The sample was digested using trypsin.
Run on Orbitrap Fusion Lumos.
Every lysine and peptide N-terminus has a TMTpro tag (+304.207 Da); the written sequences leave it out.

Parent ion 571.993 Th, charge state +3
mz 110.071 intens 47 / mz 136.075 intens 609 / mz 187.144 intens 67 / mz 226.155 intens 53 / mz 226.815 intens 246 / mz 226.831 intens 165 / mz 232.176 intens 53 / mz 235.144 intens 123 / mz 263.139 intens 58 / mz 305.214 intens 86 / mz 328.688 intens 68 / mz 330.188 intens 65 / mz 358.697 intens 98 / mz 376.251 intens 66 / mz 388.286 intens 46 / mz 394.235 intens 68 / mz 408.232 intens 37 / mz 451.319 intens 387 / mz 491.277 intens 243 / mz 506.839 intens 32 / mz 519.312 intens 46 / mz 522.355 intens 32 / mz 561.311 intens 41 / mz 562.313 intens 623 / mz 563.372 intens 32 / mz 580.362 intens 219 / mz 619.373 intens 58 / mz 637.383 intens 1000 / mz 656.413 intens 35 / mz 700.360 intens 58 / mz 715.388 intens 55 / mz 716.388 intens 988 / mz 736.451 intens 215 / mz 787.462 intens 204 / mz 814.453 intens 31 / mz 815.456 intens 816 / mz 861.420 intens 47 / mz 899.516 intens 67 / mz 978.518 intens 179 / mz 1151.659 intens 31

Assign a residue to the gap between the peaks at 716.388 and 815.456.
The interval measures 99.068 and matches valine (V), residue mass 99.068.

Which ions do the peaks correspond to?
136.08 Imm-Y; 235.14 VY-CO internal; 263.14 VY internal; 305.21 whole tag; 376.25 b1; 451.32 y1; 491.28 b2; 562.31 b3; 580.36 y2; 619.37 y3-H2O; 637.38 y3; 716.39 b5; 736.45 y4; 787.46 a6; 815.46 b6; 899.52 y5; 978.52 b7

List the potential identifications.
* ADAPGVYVGEK | confident, 99%

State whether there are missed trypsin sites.
No, none.

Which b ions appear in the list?
b1, b2, b3, b5, b6 and b7.

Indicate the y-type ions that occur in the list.
y1, y2, y3, y4 and y5.

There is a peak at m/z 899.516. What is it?
The ion y5 gives the peak at m/z 899.516; it corresponds to the last 5 residues (YVGEK), charge 1+.